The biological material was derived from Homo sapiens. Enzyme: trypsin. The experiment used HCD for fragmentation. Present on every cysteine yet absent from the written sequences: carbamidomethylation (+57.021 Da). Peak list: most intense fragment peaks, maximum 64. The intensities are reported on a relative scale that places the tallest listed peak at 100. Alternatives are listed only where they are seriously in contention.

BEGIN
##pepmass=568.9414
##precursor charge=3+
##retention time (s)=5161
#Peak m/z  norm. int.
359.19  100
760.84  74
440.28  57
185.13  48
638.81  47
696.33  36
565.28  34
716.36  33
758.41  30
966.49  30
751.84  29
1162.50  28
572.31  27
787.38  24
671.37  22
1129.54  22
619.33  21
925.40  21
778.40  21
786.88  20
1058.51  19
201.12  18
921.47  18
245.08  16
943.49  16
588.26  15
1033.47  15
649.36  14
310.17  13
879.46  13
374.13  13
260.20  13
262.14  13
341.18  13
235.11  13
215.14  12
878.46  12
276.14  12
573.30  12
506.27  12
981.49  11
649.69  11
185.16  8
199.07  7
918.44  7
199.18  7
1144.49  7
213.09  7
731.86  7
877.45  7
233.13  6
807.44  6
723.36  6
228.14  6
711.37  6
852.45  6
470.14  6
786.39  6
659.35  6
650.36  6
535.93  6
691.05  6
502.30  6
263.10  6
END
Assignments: 262.14 is y2; 359.19 is y3; 588.26 is y5; 716.36 is y6; 943.49 is y8; 1058.51 is y9; 1129.54 is y10; 565.28 is y10++; 638.81 is y11++; 696.33 is y12++; 760.84 is y13++; 185.13 is b2; 341.18 is y3-H2O; 751.84 is y13-H2O++; 213.09 is DP internal; 228.14 is NI internal; 235.11 is DF-CO internal; 245.08 is ED internal; 263.10 is DF internal
Peptide matches: {"ALEDFADNIKNDPDK": 0.99}
Mods: none | Elemental formula: C73H113N19O28 | Precursor error: +1.2 ppm | Source protein: Exocyst complex component 7 (EXOC7, Q9UPT5) | Neutral mass: 1703.802 Da | Order taken from the database: A1-L2, N8-I9, N11-D12, D14-K15